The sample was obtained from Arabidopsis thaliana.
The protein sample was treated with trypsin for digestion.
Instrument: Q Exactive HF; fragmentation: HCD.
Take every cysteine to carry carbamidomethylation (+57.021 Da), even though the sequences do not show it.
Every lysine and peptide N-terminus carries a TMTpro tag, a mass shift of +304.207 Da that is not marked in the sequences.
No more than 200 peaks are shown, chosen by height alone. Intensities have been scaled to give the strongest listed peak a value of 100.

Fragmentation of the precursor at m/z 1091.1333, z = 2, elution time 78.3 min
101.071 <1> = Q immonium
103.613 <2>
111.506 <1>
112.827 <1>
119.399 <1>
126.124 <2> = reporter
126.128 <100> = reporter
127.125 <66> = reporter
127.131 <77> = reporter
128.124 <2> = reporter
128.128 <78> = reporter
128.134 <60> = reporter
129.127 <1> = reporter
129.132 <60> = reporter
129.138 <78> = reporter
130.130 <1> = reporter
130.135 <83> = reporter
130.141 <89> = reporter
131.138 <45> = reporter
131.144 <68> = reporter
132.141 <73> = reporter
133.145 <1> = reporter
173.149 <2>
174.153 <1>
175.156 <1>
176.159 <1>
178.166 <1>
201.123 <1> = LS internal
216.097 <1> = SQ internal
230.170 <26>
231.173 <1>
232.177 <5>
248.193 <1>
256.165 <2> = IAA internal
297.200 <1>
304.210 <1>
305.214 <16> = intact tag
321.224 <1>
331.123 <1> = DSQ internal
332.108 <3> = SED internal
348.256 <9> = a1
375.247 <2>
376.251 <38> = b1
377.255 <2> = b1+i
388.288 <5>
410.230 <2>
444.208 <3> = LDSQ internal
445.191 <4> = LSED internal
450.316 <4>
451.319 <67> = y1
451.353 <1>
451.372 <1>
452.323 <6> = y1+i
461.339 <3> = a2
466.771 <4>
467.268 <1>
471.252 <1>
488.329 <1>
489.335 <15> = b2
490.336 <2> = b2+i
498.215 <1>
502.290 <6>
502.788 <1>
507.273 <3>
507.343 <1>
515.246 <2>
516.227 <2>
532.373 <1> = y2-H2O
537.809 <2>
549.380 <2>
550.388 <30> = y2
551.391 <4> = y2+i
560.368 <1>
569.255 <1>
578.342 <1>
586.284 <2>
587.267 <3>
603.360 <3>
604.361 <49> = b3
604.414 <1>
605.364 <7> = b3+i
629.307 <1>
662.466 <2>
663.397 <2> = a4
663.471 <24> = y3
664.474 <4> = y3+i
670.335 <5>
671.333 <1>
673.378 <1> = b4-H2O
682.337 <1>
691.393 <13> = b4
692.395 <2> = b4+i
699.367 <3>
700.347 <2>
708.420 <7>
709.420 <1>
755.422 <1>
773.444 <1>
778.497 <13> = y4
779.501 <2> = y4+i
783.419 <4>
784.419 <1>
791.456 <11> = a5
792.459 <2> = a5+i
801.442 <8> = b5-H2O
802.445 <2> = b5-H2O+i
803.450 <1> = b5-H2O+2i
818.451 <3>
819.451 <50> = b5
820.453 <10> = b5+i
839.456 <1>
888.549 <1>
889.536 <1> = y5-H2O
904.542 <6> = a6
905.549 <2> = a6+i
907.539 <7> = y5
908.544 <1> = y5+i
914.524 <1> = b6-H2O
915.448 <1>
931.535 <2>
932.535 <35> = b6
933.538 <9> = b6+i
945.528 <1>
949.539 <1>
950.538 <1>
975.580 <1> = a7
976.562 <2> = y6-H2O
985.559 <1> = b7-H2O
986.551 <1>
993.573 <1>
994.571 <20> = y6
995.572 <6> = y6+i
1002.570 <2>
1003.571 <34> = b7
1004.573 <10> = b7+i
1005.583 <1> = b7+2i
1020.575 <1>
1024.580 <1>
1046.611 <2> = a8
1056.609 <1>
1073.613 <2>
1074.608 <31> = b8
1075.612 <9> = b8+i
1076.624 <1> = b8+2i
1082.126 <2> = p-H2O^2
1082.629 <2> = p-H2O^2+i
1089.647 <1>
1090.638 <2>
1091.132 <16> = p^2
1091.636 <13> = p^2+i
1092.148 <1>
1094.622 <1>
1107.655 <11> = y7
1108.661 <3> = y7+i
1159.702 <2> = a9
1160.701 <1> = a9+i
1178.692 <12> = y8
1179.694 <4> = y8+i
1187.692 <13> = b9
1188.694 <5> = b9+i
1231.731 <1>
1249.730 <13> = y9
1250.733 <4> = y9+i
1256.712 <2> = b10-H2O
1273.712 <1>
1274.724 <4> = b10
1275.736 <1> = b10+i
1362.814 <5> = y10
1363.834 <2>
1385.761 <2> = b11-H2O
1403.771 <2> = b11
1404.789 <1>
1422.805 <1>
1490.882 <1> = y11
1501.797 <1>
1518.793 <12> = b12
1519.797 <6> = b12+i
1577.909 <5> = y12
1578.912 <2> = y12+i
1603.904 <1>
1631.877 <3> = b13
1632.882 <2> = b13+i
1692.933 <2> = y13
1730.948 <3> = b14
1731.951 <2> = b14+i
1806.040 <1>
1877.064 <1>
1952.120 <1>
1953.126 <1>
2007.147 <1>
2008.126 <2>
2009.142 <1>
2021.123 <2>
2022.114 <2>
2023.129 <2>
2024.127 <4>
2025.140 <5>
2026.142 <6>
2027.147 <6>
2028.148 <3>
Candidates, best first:
1. ALDSQIAALSEDIVK (99%)
Modifications: only the fixed ones; Intensity explained: 88%; Backbone bonds with an ion: 14 of 14; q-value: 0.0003; Neutral mass: 2180.252 Da